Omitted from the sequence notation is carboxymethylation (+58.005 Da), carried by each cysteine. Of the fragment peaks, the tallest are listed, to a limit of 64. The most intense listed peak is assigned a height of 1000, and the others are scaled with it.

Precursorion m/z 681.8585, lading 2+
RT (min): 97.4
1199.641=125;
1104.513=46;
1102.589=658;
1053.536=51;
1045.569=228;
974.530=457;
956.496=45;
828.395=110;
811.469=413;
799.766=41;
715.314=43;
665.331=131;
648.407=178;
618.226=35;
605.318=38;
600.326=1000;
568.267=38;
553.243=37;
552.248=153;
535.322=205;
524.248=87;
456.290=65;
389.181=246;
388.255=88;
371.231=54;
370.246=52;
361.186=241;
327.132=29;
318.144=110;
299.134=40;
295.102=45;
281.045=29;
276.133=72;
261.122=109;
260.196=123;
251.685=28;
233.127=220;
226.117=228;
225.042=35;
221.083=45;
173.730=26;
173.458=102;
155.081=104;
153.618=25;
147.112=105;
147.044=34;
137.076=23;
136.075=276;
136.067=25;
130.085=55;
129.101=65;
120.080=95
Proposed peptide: YPGAYYIFQIK
Probability correct: 0.99
Other candidates: none found
Calculated monoisotopic mass: 1361.7020 Da
Precursor error: +0.3 ppm
Intensity explained: 88%
Bond coverage: 10 of 10
Assigned peaks:
* 120.080 = F immonium
* 129.101 = y1-H2O
* 130.085 = y1-NH3
* 136.075 = Y immonium
* 147.112 = y1
* 155.081 = internal PG
* 226.117 = internal PGA
* 233.127 = a2
* 260.196 = y2
* 261.122 = b2
* 276.133 = internal FQ
* 318.144 = b3
* 327.132 = internal YY
* 361.186 = a4
* 370.246 = y3-H2O
* 371.231 = y3-NH3
* 388.255 = y3
* 389.181 = b4
* 524.248 = a5
* 535.322 = y4
* 552.248 = b5
* 600.326 = y10^2
* 648.407 = y5
* 665.331 = internal PGAYYI
* 715.314 = b6
* 811.469 = y6
* 828.395 = b7
* 974.530 = y7
* 1045.569 = y8
* 1102.589 = y9
* 1199.641 = y10

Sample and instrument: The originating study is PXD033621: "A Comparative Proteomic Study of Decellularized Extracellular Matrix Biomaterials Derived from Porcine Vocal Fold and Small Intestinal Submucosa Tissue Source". Origin (species): Sus scrofa. Conditions of this sample: material: vocal fold; treatment: native (not decellularized). For digestion, trypsin was used. MS/MS acquired on Orbitrap Fusion.